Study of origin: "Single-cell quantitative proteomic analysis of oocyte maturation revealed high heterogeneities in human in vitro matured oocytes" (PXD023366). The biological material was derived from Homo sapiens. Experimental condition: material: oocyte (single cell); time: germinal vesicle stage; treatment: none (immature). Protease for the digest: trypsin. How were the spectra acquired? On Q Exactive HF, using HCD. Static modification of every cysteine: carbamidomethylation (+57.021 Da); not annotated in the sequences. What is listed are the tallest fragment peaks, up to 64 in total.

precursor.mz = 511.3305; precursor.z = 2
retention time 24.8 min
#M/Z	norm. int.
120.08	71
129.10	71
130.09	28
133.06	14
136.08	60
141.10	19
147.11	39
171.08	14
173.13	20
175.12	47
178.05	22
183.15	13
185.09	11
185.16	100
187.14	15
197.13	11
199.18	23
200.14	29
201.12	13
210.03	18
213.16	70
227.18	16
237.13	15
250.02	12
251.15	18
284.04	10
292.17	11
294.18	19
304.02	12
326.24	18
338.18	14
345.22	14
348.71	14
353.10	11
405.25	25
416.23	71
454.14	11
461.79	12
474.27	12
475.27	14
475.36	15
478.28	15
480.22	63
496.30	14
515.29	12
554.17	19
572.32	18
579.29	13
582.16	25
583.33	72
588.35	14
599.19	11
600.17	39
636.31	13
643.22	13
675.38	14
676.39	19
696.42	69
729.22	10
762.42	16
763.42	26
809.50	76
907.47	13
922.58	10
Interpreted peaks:
* 175.12 = y1
* 185.16 = a2
* 213.16 = b2
* 292.17 = y5++
* 326.24 = b3
* 338.18 = LSH internal
* 348.71 = y6++
* 405.25 = y7++
* 461.79 = y8++
* 496.30 = y4
* 583.33 = y5
* 696.42 = y6
* 809.50 = y7
* 922.58 = y8
Sequence: VLLLSHLAR (99%)
Modifications: none
Calculated mass: 1020.6444 Da
Bond coverage: 6 of 8
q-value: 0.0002
Protein match: Translocation protein SEC63 homolog (SEC63, Q9UGP8)
Residues: 303-311
Protein's organism: Homo sapiens
Observed mass: 1020.646 Da
Likely interfering peptide: NLLHVTDTGVGM[+15.9949]TR, 3+, precursor 510.60. Ions: b4 478.28, y4 480.22, y5 579.29, y6 636.31